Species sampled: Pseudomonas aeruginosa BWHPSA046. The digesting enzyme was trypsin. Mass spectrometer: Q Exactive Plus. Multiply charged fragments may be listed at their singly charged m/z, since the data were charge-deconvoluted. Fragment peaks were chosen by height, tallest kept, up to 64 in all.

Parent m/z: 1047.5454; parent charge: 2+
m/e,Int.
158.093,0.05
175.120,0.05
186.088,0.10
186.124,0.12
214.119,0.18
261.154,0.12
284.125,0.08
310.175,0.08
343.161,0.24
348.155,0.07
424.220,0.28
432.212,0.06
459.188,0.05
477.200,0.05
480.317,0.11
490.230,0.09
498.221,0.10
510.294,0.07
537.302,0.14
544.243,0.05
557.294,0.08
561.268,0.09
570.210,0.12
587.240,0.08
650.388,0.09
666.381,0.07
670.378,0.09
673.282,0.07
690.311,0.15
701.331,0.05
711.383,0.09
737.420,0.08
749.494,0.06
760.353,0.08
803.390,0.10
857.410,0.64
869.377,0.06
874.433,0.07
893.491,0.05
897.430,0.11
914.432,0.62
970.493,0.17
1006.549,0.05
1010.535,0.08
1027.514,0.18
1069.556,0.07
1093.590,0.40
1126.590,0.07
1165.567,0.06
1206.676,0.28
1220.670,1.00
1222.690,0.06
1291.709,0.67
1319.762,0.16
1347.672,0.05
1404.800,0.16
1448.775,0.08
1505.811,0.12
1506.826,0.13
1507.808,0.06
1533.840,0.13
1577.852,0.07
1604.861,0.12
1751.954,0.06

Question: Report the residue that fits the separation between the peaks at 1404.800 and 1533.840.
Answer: Here the gap is 129.040, a match for glutamate (E) with its residue mass of 129.043.

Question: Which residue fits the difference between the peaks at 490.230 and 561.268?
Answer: Taking the difference yields 71.038, in agreement with alanine (A), residue mass 71.037.

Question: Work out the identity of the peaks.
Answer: 186.12 -> a2 | 214.12 -> b2 | 310.18 -> y2 | 343.16 -> b3 | 348.16 -> internal-EFA | 477.20 -> internal-EFAE | 490.23 -> b4 | 510.29 -> y4 | 544.24 -> b5-17 | 561.27 -> b5 | 666.38 -> y6 | 673.28 -> b6-17 | 690.31 -> b6 | 737.42 -> y7 | 803.39 -> b7 | 857.41 -> b8-17 | 874.43 -> b8 | 1010.54 -> y9 | 1220.67 -> y11 | 1291.71 -> y12 | 1404.80 -> y13 | 1533.84 -> y14 | 1604.86 -> y15 | 1751.95 -> y16

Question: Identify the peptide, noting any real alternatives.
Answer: NVEFAEIAPILC[Carbamidomethyl]AGVTVYK
Certainty: confident, 99%